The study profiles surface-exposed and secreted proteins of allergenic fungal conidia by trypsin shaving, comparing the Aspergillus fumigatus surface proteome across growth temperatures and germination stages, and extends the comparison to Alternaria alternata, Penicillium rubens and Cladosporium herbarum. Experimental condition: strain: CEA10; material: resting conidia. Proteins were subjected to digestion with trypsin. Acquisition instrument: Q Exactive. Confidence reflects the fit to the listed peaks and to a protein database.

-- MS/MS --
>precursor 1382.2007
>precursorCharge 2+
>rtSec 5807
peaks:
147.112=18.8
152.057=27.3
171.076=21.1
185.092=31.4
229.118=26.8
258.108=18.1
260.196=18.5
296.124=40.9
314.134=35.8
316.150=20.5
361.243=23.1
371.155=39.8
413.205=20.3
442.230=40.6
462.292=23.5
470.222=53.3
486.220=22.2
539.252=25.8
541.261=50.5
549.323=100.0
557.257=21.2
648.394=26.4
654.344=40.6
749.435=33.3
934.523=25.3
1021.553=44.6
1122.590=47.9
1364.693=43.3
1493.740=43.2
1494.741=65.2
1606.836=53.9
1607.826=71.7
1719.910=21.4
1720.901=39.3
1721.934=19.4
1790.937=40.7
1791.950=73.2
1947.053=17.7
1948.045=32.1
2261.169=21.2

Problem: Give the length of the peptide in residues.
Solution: It has 27 residues.

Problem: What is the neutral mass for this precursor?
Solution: The neutral mass is 2762.387 Da, from (m/z − 1.00728) × 2.

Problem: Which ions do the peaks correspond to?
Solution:
y1 147.11
int(SP) 185.09
b2 229.12
y2 260.20
int(PSE-18) 296.12
int(PSE) 314.13
b3 316.15
y3 361.24
int(PSEG) 371.16
y4 462.29
int(PSEGV) 470.22
b5-18 486.22
int(PSEGVA) 541.26
y5 549.32
y6 648.39
y7 749.44
y9 934.52
y10 1021.55
y11 1122.59
y13 1364.69
y14 1493.74
y14 isotope 1494.74
y15 1606.84
y15 isotope 1607.83
y16 1719.91
y16 isotope 1720.90
y17 1790.94
y17 isotope 1791.95
y19 1947.05
y19 isotope 1948.05

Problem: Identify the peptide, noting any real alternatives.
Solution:
1. VESTSPSEGVAIIENQTSGQTVSTTLK | 0.99